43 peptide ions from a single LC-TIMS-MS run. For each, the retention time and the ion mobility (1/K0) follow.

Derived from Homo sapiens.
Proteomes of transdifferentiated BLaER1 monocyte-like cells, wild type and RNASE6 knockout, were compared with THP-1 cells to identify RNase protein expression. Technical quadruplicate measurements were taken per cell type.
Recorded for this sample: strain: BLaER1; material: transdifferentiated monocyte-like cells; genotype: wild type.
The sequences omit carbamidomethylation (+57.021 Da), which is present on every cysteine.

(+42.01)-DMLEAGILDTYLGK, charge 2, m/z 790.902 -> 1/K0 1.034, RT 90.4 min
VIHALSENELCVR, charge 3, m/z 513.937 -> 1/K0 0.826, RT 41.0 min
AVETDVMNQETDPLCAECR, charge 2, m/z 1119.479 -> 1/K0 1.182, RT 57.7 min
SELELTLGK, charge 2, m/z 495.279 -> 1/K0 0.839, RT 47.4 min
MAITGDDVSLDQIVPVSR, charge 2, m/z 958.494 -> 1/K0 1.131, RT 78.4 min
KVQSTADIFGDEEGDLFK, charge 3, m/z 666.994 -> 1/K0 0.883, RT 70.2 min
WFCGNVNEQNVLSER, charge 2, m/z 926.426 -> 1/K0 1.096, RT 62.3 min
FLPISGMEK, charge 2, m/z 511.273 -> 1/K0 0.829, RT 50.1 min
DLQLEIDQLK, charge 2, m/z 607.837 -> 1/K0 0.929, RT 70.4 min
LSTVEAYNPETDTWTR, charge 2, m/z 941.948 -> 1/K0 1.094, RT 57.4 min
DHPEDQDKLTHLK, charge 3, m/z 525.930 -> 1/K0 0.791, RT 10.3 min
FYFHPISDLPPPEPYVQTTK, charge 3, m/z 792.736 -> 1/K0 0.917, RT 74.5 min
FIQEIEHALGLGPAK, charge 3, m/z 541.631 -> 1/K0 0.826, RT 79.9 min
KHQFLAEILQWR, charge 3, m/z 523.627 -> 1/K0 0.822, RT 74.3 min
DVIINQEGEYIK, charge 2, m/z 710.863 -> 1/K0 0.981, RT 50.8 min
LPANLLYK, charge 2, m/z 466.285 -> 1/K0 0.810, RT 45.5 min
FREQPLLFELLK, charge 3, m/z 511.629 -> 1/K0 0.771, RT 82.6 min
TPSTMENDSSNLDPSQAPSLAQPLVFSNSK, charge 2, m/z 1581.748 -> 1/K0 1.478, RT 75.7 min
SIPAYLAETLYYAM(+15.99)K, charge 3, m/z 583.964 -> 1/K0 0.893, RT 84.9 min
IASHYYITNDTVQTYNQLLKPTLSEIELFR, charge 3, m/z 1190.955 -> 1/K0 1.181, RT 88.0 min
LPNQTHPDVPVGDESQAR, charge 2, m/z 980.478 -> 1/K0 1.107, RT 27.4 min
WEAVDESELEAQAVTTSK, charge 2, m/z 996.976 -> 1/K0 1.146, RT 64.4 min
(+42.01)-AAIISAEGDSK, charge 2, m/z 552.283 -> 1/K0 0.876, RT 24.2 min
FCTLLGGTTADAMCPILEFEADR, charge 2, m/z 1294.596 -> 1/K0 1.333, RT 89.5 min
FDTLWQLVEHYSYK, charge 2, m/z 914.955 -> 1/K0 1.136, RT 86.8 min
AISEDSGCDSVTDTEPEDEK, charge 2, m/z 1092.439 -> 1/K0 1.183, RT 26.2 min
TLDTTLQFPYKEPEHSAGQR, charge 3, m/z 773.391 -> 1/K0 0.989, RT 48.9 min
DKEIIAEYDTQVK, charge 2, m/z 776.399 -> 1/K0 1.036, RT 37.0 min
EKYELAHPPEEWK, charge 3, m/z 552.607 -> 1/K0 0.844, RT 34.9 min
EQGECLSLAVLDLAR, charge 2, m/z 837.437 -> 1/K0 1.059, RT 83.9 min
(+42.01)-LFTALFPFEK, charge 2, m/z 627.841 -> 1/K0 0.912, RT 95.3 min
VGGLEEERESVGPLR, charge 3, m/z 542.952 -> 1/K0 0.791, RT 36.2 min
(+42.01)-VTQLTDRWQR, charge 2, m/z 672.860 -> 1/K0 0.963, RT 40.0 min
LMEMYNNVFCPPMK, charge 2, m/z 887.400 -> 1/K0 1.154, RT 74.7 min
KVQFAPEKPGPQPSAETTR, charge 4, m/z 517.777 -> 1/K0 0.861, RT 19.9 min
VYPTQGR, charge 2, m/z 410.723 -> 1/K0 0.747, RT 6.0 min
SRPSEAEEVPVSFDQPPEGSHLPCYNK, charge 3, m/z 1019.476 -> 1/K0 0.985, RT 56.1 min
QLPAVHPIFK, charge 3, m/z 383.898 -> 1/K0 0.768, RT 44.9 min
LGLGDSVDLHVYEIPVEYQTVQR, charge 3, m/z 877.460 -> 1/K0 0.970, RT 81.8 min
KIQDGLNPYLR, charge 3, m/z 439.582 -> 1/K0 0.771, RT 23.1 min
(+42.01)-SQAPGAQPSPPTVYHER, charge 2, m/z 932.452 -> 1/K0 1.089, RT 33.0 min
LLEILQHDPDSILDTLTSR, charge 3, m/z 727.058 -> 1/K0 0.894, RT 87.4 min
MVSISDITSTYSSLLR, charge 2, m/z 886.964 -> 1/K0 1.116, RT 88.2 min